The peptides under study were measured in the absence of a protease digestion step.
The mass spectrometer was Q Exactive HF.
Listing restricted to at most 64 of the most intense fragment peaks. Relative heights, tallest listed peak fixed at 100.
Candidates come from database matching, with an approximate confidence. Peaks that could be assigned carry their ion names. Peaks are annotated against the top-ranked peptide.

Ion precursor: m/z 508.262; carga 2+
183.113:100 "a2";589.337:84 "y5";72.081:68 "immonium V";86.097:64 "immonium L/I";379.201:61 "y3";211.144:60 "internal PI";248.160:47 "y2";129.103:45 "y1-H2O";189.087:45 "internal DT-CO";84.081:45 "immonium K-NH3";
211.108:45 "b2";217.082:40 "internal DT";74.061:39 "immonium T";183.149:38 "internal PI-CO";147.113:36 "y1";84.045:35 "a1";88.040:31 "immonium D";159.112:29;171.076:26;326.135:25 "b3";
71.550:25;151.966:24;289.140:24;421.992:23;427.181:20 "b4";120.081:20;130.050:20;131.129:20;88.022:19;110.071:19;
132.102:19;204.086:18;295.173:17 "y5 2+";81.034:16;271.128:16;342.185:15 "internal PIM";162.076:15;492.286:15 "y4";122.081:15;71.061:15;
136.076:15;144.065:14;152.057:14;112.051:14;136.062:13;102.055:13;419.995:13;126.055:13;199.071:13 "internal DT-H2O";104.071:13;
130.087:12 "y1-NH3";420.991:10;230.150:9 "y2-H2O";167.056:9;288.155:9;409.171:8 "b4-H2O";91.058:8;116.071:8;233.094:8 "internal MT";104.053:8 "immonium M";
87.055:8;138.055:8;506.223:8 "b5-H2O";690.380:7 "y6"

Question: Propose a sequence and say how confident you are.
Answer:
1. [Gln->pyro-Glu]-QVDTPIMTK (prob. 99%)

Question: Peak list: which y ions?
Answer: y1, y2, y3, y4, y5 and y6.